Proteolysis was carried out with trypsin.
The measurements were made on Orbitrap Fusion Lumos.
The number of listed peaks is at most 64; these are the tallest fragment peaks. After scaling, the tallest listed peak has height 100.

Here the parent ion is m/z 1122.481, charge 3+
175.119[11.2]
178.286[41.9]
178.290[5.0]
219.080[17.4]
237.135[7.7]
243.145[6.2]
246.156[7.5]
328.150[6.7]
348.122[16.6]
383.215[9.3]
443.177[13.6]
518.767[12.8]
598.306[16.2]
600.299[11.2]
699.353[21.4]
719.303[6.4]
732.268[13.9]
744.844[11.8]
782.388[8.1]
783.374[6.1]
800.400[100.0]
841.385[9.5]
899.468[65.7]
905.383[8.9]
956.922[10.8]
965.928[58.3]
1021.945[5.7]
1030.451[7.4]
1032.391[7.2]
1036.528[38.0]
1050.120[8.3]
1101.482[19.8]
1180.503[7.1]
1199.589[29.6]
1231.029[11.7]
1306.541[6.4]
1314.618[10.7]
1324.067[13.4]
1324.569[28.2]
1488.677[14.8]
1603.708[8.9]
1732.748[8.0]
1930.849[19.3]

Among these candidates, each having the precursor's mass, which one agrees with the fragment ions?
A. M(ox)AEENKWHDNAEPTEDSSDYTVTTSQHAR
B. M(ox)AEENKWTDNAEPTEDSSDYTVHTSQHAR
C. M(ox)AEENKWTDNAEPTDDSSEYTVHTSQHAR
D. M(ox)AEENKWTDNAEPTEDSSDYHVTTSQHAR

D.

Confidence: 99%
Matched peaks:
ion	m/z
y1	175.119
y2	246.156
y3	383.215
y5	598.306
y6	699.353
y7	800.400
y8	899.468
y9	1036.528
y9^2+	518.767
y10	1199.589
y10^2+	600.299
y11	1314.618
y13	1488.677
y13^2+	744.844
y14	1603.708
y15	1732.748
y17	1930.849
y17^2+	965.928
y18^2+	1030.451
y21^2+	1180.503
y22^2+	1231.029
y23^2+	1324.067
b2	219.080
b3	348.122
b6	719.303
b7	905.383
b11	1306.541
y7-18	782.388
y7-17	783.374
y17-18^2+	956.922
y18-17^2+	1021.945
b7-64	841.385
int. HV	237.135
int. NK	243.145
int. EPT	328.150
int. PTED	443.177
y23^2+ isotope	1324.569